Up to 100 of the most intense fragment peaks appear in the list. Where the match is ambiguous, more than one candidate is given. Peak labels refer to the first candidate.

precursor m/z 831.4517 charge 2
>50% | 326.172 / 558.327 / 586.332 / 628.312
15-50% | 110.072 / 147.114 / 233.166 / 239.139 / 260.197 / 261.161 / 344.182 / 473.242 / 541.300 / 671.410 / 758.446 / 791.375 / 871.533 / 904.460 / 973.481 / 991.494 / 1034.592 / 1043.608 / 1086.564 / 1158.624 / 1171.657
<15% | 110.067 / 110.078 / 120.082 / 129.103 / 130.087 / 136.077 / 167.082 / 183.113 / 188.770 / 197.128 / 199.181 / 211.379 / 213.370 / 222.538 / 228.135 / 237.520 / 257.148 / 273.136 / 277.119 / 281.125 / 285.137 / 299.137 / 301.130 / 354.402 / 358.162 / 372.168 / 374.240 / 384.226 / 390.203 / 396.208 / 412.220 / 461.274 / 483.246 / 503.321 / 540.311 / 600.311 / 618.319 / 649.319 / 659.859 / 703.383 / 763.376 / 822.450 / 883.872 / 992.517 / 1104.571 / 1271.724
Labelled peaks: 110.07 (H immonium), 120.08 (F immonium), 129.10 (y(1)-H2O), 130.09 (y(1)-NH3), 136.08 (Y immonium), 147.11 (y(1)), 228.14 (NL internal), 239.14 (b(2)-H2O), 257.15 (b(2)), 260.20 (y(2)), 273.14 (HY-CO internal), 281.13 (PSN-H2O internal), 285.14 (FH internal), 299.14 (PSN internal), 301.13 (HY internal), 326.17 (b(3)-H2O), 344.18 (b(3)), 372.17 (SFH internal), 374.24 (y(3)), 412.22 (LPSN internal), 461.27 (y(4)), 473.24 (b(4)-H2O), 540.31 (y(5)-H2O), 541.30 (y(5)-NH3), 558.33 (y(5)), 586.33 (y(10)(2+)), 628.31 (b(5)), 659.86 (y(11)(2+)), 671.41 (y(6)), 703.38 (y(12)(2+)), 758.45 (y(7)), 763.38 (a(6)), 791.38 (b(6)), 822.45 (prec-H2O(2+)), 871.53 (y(8)), 904.46 (b(7)), 973.48 (b(8)-H2O), 991.49 (b(8)), 1034.59 (y(9)), 1086.56 (b(9)-H2O), 1104.57 (b(9)), 1171.66 (y(10))
Proposed sequence: (+42.01)-TISFHYLSLPSNLK - firm
Chemical formula: C78H120N18O22; Monoisotopic mass: 1660.8825 Da; Error: +3.8 ppm; Matched intensity: 81%; From protein: Fibulin-7 (FBLN7, Q53RD9)

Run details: This sample is of Homo sapiens origin. The peptides come from proteins digested with trypsin. Ions fragmented via HCD.